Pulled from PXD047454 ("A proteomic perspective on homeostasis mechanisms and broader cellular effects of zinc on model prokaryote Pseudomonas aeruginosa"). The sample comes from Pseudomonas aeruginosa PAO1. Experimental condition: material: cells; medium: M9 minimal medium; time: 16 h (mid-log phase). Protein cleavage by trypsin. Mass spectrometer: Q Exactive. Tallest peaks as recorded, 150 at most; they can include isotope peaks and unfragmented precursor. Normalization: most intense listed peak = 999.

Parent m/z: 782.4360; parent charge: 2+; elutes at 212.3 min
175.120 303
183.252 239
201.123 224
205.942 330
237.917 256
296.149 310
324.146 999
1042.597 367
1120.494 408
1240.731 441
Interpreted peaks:
y1 +R: 175.12
y10: 1042.60
y12 +VV: 1240.73
b2 +HW: 324.15
a2: 296.15
Likeliest peptide: HWVVLAALEALADR
Conf.: uncertain